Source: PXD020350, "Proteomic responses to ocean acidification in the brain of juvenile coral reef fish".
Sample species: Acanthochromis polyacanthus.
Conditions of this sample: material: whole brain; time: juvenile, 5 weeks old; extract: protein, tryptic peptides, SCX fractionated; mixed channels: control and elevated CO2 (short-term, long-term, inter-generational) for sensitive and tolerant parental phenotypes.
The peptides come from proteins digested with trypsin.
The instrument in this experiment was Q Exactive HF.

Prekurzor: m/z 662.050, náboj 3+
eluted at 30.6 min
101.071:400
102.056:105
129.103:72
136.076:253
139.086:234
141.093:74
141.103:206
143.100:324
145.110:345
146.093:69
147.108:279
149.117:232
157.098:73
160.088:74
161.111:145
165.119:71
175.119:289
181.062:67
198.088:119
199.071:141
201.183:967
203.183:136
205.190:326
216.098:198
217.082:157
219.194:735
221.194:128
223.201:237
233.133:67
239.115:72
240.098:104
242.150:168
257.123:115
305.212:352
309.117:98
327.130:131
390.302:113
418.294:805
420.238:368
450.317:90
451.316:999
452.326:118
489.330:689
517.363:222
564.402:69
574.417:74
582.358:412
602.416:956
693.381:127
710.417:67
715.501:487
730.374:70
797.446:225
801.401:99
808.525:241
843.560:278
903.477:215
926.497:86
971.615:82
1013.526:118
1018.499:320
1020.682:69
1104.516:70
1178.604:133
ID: [iTRAQ8plex]-LALLQQSESQMK[iTRAQ8plex] [high, 99%]
PTMs: an iTRAQ 8-plex tag on the N-terminus and an iTRAQ 8-plex tag on K12; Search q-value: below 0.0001; Protein match: Moesin a (A0A3Q1E9R6); Neutral mass: 1983.128 Da
Labelled peaks: 101.071: immonium Q | 102.056: immonium E | 305.212: cleaved tag | 390.302: a1 | 418.294: b1 | 451.316: y1 | 489.330: b2 | 574.417: a3 | 582.358: y2 | 602.416: b3 | 693.381: y3-NH3 | 710.417: y3 | 715.501: b4 | 797.446: y4 | 843.560: b5 | 926.497: y5 | 971.615: b6 | 1013.526: y6